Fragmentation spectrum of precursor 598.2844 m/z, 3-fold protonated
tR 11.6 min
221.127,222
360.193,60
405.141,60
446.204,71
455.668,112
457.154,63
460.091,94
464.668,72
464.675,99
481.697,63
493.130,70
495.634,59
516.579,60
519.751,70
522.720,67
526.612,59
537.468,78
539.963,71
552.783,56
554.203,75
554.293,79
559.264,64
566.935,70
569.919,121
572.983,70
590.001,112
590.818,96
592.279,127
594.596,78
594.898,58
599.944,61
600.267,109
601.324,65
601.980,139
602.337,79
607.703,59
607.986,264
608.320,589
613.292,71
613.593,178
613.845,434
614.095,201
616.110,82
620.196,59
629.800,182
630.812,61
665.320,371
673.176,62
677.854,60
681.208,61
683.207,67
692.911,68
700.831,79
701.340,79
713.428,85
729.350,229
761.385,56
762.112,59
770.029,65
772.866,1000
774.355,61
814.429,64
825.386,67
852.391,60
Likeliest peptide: TFSGAAGGNGAGSTRYRY [90%]
Molecular formula: C76H113N25O26 | Calculated mass: 1791.8289 Da | Matched intensity: 29% | Protein's organism: Mus musculus | Precursor neutral mass: 1791.831 Da
Annotation: 629.800 -> y12^2+; 665.320 -> y13^2+; 729.350 -> y15^2+; 772.866 -> y16^2+; 592.279 -> b7; 446.204 -> b5-H2O; 221.127 -> a2

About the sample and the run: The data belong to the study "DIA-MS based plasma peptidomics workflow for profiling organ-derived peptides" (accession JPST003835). The specimen is from Mus musculus. Conditions of this sample: material: pancreas; extract: endogenous peptide extract. No protease was used to prepare these peptides. Acquisition instrument: timsTOF HT.